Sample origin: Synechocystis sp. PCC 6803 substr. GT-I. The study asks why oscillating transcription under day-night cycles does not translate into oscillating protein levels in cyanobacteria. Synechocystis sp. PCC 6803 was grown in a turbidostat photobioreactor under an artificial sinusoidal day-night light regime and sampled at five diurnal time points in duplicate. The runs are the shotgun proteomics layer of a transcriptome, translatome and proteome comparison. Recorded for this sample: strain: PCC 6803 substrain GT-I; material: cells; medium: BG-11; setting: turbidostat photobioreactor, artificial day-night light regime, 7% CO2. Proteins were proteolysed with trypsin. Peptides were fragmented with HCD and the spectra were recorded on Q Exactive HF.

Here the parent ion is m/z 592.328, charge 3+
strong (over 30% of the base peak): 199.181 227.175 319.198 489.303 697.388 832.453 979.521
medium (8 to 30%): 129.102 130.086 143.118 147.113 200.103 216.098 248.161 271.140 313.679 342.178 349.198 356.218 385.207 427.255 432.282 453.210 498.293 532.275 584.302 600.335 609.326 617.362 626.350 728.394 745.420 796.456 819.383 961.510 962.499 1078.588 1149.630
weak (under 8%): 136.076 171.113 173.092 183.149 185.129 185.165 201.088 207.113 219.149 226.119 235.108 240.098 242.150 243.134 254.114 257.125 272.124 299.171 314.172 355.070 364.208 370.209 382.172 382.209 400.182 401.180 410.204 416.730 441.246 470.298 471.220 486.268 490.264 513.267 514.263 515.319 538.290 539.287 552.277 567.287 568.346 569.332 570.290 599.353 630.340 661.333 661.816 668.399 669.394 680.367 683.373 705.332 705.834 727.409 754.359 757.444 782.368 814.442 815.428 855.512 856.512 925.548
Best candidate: LLEAAQAVFSQQGIATK
Certainty: 99%
Mods: none
Monoisotopic mass: 1773.9625 Da
Bond coverage: 15 of 16
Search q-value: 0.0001
Residues the ladder does not order: none
Assignments: y1-H2O+ (129.102), y1-NH3+ (130.086), int(AV-CO) (143.118), y1+ (147.113), int(AV) (171.113), int(AT) (173.092), int(IA) (185.129), a2+ (199.181), int(AQ) (200.103), int(EA) (201.088), int(FS-CO) (207.113), int(SQ) (216.098), b2+ (227.175), int(FS) (235.108), int(GIA) (242.150), int(LE) (243.134), y2+ (248.161), int(EAA-H2O) (254.114), int(QQ) (257.125), int(AAQ) (271.140), int(EAA) (272.124), int(QAV) (299.171), int(LEA) (314.172), y3+ (319.198), int(AAQA) (342.178), b3+ (356.218), y7-H2O++ (364.208), int(AQAV) (370.209), int(LEAA) (385.207), int(EAAQ) (400.182), int(SQQG) (401.180), y8++ (416.730), b4+ (427.255), y4+ (432.282), a5+ (470.298), y5+ (489.303), y9++ (490.264), b5+ (498.293), y6-H2O+ (599.353), y6-NH3+ (600.335), b6-NH3+ (609.326), y6+ (617.362), b6+ (626.350), y12-H2O++ (630.340), a7+ (669.394), b7-NH3+ (680.367), b7+ (697.388), y7-H2O+ (727.409), y7-NH3+ (728.394), y7+ (745.420), b8+ (796.456), y8-H2O+ (814.442), y8-NH3+ (815.428), y8+ (832.453), y9-H2O+ (961.510), y9-NH3+ (962.499), y9+ (979.521), y10+ (1078.588), y11+ (1149.630)